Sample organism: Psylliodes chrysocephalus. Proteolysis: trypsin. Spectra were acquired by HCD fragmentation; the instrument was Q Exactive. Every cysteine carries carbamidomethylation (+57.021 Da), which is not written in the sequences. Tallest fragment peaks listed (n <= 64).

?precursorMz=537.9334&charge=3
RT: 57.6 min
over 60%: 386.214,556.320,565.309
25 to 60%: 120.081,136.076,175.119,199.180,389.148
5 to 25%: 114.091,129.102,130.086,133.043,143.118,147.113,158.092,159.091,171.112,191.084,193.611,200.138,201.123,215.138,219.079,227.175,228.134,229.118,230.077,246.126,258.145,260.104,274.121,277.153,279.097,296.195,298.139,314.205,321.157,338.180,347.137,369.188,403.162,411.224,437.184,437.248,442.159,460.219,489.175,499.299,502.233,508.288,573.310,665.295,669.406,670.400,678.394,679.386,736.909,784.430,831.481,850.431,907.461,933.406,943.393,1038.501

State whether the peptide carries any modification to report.
Nope.

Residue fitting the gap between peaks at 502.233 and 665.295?
The residue matching the gap of 163.062 is tyrosine (Y), residue mass 163.063.

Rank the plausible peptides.
VECLYYDLGLPNR (confidence 99%)

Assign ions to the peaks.
175.119: y1, 386.214: y3, 193.611: y3^2, 499.299: y4, 556.320: y5, 669.406: y6, 784.430: y7, 229.118: b2, 389.148: b3, 502.233: b4, 665.295: b5, 943.393: b7, 158.092: y1-NH3, 369.188: y3-NH3, 201.123: a2, 143.118: internal-LG-CO, 171.112: internal-LG, 246.126: internal-CL-CO, 274.121: internal-CL, 277.153: internal-LY, 279.097: internal-YD, 403.162: internal-ECL, 437.184: internal-CLY, 442.159: internal-YYD, 133.043: Imm-C(cam), 136.076: Imm-Y
Likely interfering peptide: IISMQMGGDLGAVYR, charge 3, m/z 537.61; its peaks: 227.175: b2, 314.205: b3, 338.180: y2, 437.248: y3, 508.288: y4, 565.309: y5, 573.310: b5, 678.394: y6, 907.461: y9, 1038.501: y10